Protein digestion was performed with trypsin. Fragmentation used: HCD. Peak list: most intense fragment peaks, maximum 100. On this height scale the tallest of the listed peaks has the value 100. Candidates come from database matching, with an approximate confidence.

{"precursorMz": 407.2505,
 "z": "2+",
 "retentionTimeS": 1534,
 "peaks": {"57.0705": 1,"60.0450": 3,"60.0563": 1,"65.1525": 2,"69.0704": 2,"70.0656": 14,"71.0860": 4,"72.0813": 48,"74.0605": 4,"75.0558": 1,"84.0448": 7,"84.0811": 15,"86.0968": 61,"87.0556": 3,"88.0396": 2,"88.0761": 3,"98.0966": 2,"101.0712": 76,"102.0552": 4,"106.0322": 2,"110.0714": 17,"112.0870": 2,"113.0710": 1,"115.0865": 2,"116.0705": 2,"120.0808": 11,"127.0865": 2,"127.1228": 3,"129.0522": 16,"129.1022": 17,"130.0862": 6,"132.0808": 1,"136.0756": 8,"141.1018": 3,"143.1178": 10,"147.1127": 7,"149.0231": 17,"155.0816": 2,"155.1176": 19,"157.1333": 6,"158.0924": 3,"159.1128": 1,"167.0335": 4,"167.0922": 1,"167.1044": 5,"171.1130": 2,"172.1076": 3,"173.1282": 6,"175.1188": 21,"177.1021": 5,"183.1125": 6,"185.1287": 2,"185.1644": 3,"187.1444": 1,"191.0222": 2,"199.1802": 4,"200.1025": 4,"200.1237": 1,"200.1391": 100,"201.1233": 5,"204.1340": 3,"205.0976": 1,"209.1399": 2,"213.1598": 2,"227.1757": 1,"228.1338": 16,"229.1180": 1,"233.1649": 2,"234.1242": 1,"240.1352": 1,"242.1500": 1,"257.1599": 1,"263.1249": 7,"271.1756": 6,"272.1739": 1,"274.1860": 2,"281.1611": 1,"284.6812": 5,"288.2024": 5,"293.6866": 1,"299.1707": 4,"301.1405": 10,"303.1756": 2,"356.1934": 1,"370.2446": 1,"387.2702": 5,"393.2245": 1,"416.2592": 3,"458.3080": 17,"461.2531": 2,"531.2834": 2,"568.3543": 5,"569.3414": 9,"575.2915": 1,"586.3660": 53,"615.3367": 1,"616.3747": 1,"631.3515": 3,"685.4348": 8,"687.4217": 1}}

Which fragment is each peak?
175.1188 = y1, 288.2024 = y2, 387.2702 = y3, 458.3080 = y4, 586.3660 = y5, 293.6866 = y5^2+, 685.4348 = y6, 228.1338 = b2, 356.1934 = b3, 158.0924 = y1-17, 271.1756 = y2-17, 370.2446 = y3-17, 569.3414 = y5-17, 101.0712 = a1, 200.1391 = a2, 143.1178 = int(AV-28), 171.1130 = int(AV), 172.1076 = int(QA-28), 185.1644 = int(VL-28), 200.1025 = int(QA), 213.1598 = int(VL), 299.1707 = int(VQA), 72.0813 = imm. V, 84.0448 = imm. Q-17, 86.0968 = imm. L/I, 112.0870 = imm. R-17

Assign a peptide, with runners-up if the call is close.
1) [+57.0215]-AVQAVLR	fairly high, 85%

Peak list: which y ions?
y1, y2, y3, y4, y5 and y6.

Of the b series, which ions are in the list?
b2 and b3.

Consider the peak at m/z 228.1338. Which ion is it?
The peak at m/z 228.1338 comes from b2, that is, the first 2 residues (AV), charge 1+.